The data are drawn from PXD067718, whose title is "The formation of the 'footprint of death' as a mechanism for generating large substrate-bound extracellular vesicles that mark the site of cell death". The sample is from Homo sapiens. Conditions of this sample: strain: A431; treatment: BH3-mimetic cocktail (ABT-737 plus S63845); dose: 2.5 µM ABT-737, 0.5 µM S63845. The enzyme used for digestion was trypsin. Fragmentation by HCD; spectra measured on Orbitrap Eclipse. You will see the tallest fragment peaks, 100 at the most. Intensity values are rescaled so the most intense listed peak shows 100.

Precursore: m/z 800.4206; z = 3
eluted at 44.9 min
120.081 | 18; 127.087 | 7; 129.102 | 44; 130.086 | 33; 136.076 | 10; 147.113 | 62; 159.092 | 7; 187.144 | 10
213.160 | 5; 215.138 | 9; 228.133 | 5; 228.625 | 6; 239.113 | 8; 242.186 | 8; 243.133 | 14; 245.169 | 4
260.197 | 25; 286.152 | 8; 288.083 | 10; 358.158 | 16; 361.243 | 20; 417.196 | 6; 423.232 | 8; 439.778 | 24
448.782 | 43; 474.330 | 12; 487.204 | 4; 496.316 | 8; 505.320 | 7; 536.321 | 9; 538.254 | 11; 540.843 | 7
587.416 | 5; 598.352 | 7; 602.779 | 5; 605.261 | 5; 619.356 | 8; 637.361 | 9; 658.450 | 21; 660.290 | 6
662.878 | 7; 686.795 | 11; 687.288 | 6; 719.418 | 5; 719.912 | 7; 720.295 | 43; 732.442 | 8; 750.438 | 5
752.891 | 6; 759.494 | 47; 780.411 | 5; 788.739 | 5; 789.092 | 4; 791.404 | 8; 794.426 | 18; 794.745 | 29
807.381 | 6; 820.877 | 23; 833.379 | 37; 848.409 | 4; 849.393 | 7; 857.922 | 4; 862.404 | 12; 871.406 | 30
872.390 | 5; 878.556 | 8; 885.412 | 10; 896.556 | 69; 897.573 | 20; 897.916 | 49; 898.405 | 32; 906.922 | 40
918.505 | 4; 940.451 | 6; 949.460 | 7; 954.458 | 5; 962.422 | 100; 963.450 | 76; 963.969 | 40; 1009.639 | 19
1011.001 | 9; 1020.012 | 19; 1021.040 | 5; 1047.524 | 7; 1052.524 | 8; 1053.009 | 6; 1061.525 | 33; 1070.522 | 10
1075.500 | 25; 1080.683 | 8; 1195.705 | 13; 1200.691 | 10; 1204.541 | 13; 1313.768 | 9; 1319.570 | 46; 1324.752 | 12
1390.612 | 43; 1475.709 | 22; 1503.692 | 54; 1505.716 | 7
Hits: none found
Neutral mass: 2398.240 Da